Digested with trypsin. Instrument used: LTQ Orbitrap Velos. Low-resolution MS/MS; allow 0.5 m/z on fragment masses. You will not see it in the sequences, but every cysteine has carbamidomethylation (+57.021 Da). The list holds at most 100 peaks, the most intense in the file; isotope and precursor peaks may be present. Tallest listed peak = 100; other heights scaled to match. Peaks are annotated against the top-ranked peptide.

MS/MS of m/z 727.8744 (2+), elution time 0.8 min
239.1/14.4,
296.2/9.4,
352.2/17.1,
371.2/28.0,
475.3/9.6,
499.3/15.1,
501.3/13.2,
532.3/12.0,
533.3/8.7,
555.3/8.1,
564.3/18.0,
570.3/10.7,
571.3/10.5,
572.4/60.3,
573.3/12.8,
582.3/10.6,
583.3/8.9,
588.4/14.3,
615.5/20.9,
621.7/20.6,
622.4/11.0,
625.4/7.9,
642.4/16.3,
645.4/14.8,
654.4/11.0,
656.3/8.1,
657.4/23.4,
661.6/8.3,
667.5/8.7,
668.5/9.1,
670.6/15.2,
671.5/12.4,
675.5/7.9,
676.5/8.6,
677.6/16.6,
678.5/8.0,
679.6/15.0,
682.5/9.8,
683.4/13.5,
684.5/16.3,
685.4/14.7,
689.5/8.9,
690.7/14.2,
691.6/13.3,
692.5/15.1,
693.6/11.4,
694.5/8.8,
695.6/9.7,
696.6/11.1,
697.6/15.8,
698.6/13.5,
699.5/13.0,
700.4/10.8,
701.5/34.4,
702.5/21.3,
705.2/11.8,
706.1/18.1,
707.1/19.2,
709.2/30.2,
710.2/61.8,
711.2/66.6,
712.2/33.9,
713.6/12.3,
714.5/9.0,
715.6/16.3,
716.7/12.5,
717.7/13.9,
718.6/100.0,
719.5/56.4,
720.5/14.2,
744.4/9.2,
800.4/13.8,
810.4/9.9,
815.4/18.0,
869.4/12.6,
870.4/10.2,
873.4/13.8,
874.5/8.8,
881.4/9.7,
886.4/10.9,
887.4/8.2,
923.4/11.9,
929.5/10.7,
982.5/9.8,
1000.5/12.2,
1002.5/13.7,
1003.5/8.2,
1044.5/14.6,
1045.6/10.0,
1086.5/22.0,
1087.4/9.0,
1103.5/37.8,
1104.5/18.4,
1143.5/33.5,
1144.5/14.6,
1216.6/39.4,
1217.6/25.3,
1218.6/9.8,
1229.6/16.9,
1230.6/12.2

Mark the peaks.
532.3	y5+
645.4	y6+
744.4	y7+
873.4	y8+
1002.5	y9+
1103.5	y10+
1216.6	y11+
239.1	b2+
352.2	b3+
582.3	b5+
711.2	b6+
810.4	b7+
923.4	b8+
564.3	b5-H2O+
718.6	prec-H2O++
712.2	b6+ isotope
874.5	y8+ isotope
1003.5	y9+ isotope
1104.5	y10+ isotope
1217.6	y11+ isotope

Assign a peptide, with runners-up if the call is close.
THLTEEVINAAEK
Estimated confidence: 99%

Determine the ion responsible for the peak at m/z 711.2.
The peak at m/z 711.2 is the ion b6+, which here means the first 6 residues (THLTEE), charge 1+.

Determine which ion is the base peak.
m/z 718.6 is due to prec-H2O++, that is, the whole peptide after loss of water.

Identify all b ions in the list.
b2, b3, b5, b6, b7 and b8.

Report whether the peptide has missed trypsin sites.
Missed sites: 0.